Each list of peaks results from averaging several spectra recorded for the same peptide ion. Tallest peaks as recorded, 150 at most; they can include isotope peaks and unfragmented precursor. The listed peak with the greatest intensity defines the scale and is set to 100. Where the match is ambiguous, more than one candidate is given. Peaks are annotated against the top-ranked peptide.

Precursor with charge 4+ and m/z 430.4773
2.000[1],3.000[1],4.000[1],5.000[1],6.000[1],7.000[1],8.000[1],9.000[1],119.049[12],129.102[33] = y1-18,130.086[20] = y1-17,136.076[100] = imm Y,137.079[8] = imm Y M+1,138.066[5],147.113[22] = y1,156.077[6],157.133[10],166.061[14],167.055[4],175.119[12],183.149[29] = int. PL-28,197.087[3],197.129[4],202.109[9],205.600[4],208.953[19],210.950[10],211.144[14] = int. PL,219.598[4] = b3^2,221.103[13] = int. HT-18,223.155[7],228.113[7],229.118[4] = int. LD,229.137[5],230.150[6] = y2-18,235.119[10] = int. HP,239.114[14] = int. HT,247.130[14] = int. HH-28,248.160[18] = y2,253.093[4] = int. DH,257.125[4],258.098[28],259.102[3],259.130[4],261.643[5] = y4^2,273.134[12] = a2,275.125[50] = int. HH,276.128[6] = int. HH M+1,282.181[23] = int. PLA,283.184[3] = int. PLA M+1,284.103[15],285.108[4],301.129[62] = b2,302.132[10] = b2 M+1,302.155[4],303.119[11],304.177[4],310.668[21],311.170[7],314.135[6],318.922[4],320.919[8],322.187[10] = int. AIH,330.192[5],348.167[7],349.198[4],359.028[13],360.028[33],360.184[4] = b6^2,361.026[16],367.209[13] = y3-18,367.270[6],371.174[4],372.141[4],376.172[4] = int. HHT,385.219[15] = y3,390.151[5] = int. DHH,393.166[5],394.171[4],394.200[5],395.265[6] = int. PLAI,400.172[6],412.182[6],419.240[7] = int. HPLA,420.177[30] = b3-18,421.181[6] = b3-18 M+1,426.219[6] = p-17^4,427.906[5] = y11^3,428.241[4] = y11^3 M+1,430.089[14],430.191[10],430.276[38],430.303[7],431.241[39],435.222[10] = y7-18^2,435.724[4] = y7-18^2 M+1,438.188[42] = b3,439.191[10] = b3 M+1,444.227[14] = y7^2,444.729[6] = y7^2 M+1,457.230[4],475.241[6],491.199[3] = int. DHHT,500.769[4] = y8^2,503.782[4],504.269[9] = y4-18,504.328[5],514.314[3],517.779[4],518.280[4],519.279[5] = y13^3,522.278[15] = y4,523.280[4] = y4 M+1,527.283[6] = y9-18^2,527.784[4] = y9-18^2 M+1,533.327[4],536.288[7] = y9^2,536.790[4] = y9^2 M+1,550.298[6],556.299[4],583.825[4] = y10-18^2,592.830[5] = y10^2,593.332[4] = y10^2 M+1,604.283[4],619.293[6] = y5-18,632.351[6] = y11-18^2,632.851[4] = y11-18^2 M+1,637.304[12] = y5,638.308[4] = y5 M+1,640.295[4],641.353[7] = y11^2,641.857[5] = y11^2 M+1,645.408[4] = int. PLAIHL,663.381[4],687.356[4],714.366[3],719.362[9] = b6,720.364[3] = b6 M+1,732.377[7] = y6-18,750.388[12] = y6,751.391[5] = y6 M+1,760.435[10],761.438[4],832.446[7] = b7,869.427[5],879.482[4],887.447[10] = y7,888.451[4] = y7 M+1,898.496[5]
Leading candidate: YHHPLAIHLDHHTK (confidence 0.99)
Theoretical neutral mass: 1717.8801 Da
Share of listed intensity explained: 60%
Protein: D-tagatose-1,6-bisphosphate aldolase subunit GatY (gatY, P0C8J6)
Organism: Escherichia coli
Order not fixed by the main ion series: none

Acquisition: The analysed material came from Escherichia coli. Fragmentation used: HCD.